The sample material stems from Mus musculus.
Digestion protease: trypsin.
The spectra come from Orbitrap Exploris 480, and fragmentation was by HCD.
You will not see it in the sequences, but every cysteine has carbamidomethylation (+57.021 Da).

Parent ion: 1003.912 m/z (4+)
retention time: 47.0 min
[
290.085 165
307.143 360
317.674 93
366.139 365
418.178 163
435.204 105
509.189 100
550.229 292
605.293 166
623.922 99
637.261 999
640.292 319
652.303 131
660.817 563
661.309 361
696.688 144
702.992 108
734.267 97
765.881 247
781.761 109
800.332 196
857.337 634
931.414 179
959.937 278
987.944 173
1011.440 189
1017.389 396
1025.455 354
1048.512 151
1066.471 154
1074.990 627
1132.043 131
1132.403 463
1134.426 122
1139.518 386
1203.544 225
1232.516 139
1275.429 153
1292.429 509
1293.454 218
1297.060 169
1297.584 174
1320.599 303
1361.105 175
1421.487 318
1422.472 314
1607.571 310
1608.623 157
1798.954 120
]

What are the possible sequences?
1) KRNNCFVESGQPICGNGMVEQGEECDCGYSDQCK (confident, 99%)

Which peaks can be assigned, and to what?
307.143 [y2], 418.178 [y3-17], 435.204 [y3], 509.189 [y8^2+], 550.229 [y4], 637.261 [y5], 640.292 [b17^3+], 652.303 [b11-17^2+], 660.817 [b11^2+], 765.881 [b13^2+], 800.332 [y6], 857.337 [y7], 931.414 [b16^2+], 959.937 [b17^2+], 1017.389 [y8], 1025.455 [b18^2+], 1048.512 [b8], 1066.471 [b19-17^2+], 1074.990 [b19^2+], 1132.403 [y9], 1139.518 [b20^2+], 1203.544 [b21^2+], 1275.429 [y10-17], 1292.429 [y10], 1320.599 [b11], 1361.105 [b24^2+], 1421.487 [y11], 1607.571 [y13]

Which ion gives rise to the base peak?
For m/z 637.261, the assignment is y5: the last 5 residues (SDQCK), charge 1+.

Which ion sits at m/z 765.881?
m/z 765.881 is identified as b13^2+, representing the first 13 residues (KRNNCFVESGQPI), charge 2+.

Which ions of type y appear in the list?
y2, y3, y4, y5, y6, y7, y8, y9, y10, y11 and y13.

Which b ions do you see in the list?
b8, b11, b13, b16, b17, b18, b19, b20, b21 and b24.